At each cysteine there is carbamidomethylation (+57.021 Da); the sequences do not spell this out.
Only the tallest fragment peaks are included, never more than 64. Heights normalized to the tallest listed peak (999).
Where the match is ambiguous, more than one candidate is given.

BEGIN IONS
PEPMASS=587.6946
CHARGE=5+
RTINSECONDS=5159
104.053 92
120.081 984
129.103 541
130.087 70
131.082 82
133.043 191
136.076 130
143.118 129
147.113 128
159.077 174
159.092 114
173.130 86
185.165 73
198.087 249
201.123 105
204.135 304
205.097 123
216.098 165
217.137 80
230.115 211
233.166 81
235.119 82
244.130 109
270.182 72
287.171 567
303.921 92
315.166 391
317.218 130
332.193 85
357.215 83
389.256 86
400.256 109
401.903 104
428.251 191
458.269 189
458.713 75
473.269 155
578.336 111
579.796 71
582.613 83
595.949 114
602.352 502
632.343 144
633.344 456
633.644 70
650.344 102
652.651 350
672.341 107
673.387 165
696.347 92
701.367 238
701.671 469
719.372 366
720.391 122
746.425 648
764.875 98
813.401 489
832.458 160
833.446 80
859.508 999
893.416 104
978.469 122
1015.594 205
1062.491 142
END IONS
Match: KFIQDSIFGLCPHMTEDNKDLIQGK
ID confidence: 99%
Molecular formula: C129H204N34O40S2
Organism: Mus musculus
Neutral mass: 2933.437 Da
Order not shown by the fragments: K1-I3, Q4-D5, M14-D17, N18-K19, D20-I22
Matched peaks: [(147.113, "y1+"), (204.135, "y2+"), (332.193, "y3+"), (673.387, "y6+"), (458.269, "y8++"), (696.347, "y12++"), (764.875, "y13++"), (813.401, "y14++"), (893.416, "y15++"), (595.949, "y15+++"), (633.644, "y16+++"), (978.469, "y17++"), (652.651, "y17+++"), (701.671, "y18+++"), (389.256, "b3+"), (632.343, "b5+"), (719.372, "b6+"), (832.458, "b7+"), (129.103, "y1-H2O+"), (130.087, "y1-NH3+"), (315.166, "y3-NH3+"), (428.251, "y4-NH3+"), (701.367, "b6-H2O+"), (173.130, "int. SI-CO"), (201.123, "int. SI"), (205.097, "int. FG"), (235.119, "int. PH"), (244.130, "int. KD"), (357.215, "int. KDL"), (104.053, "imm(M)"), (120.081, "imm(F)"), (133.043, "imm(C(cam))")]
Probable second peptide in the scan: ASGVLINMALGK (2+, m/z 587.34): b2+ 159.077, b3+ 216.098, y3+ 317.218, y6+ 633.344, y7+ 746.425, y8+ 859.508, y10+ 1015.594

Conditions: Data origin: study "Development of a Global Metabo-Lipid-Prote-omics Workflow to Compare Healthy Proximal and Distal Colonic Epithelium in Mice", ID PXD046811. Sample origin: Mus musculus. Sample details: genotype: wild type; health: healthy. Enzymatic digestion was performed using trypsin. For these measurements the instrument was Q Exactive HF-X and fragmentation was done by HCD.